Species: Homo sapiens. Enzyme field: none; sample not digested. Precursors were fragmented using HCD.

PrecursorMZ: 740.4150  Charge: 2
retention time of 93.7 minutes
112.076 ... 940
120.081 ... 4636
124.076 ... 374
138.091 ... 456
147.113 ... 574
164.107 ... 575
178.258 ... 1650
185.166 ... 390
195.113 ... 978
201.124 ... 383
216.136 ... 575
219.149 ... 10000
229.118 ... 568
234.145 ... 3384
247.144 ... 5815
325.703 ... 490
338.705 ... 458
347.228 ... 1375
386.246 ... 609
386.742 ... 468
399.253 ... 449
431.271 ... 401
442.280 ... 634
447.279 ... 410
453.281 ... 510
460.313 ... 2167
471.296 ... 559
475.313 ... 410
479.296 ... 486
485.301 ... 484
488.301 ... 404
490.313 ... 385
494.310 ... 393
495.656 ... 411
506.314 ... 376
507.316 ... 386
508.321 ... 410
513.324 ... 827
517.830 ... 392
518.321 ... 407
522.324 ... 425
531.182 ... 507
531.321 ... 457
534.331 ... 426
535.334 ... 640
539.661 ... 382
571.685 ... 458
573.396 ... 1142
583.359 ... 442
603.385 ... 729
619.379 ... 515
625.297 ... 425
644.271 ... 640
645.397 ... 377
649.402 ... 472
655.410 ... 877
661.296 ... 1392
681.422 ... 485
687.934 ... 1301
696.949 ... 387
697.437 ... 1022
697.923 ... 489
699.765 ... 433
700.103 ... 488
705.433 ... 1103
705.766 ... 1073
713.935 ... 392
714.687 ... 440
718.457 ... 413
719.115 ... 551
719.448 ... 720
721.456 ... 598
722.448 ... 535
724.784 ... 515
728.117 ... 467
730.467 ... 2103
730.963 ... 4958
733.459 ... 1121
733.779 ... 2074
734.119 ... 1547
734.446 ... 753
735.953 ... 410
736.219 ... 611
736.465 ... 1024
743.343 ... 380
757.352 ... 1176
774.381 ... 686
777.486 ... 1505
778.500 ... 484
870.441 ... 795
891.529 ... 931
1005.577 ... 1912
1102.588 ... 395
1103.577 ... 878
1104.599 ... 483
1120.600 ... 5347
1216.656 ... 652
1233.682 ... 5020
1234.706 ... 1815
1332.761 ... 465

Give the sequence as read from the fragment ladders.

Taking the precursor at m/z 740.4150 with its charge of 2+, we get a neutral mass of 1478.815 Da.

y series | from C-terminus | start H2O + H+ (19.018):
y1 147.113: +128.095 = K
y2 234.145: +87.032 = S
y3 347.228: +113.083 = L/I
y4 460.313: +113.085 = L/I
y5 573.396: +113.083 = L/I
y7 777.486: +204.090 = tentatively F + G, order unknown
y8 891.529: +114.043 = N
y9 1005.577: +114.048 = N
y10 1120.600: +115.023 = D
y11 1233.682: +113.082 = L/I
y12 1332.761: +99.079 = V
Final y -> MH+: 147.06 = F

What the steps support is FVLDNN{204.090}LLLSK; they leave the rest open. L stands for leucine or isoleucine, which have the same mass.

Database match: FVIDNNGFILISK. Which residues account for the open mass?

- GF: calculated 204.090, observed 204.090
Peptide mass: 1478.813 Da (calculated).

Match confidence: 0.99
Identified fragments:
120.081 immonium F
147.113 y1
201.124 int. IS
216.136 y2-18
219.149 a2
229.118 int. ID
234.145 y2
247.144 b2
347.228 y3
460.313 y4
573.396 y5
743.343 b7-17
777.486 y7
891.529 y8
1005.577 y9
1102.588 y10-18
1103.577 y10-17
1120.600 y10
1216.656 y11-17
1233.682 y11
1332.761 y12